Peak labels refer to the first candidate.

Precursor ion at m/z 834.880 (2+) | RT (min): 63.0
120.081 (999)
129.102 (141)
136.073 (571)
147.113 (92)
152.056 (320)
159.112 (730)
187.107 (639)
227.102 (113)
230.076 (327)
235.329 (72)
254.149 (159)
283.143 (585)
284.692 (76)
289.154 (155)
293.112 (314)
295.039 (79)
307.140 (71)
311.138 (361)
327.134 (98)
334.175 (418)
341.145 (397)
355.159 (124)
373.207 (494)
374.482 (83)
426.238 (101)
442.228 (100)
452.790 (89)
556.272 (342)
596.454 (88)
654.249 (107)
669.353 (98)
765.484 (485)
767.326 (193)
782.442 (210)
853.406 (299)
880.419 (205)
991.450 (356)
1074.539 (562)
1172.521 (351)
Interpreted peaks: 120.081 = immonium F, 129.102 = y1-18, 136.073 = immonium Y, 147.113 = y1, 159.112 = a2, 187.107 = b2, 227.102 = internal-PE, 283.143 = internal-FY-28, 293.112 = internal-YE, 311.138 = internal-FY, 327.134 = internal-YY, 334.175 = b3, 373.207 = y3, 442.228 = y4-98, 556.272 = y5-98, 654.249 = y5, 669.353 = y6-98, 767.326 = y6, 782.442 = y7-98, 880.419 = y7, 991.450 = y8-18, 1074.539 = y9-98, 1172.521 = y9
Best candidate: SVFYYEILNS[+79.9663]PEK, probability 0.99
PTMs: phosphorylation on S10 | Theoretical neutral mass: 1667.7484 Da | Explained intensity: 73% | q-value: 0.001 | Termini: one end was not made by the enzyme | Order taken from the database: S1-V2, Y5-E6, N9-S10, P11-E12

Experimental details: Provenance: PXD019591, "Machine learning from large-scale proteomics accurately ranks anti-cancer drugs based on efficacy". Derived from Homo sapiens. Experimental condition: material: cancer cell line. Peptides were produced with trypsin as the protease. Measured on Q Exactive Plus.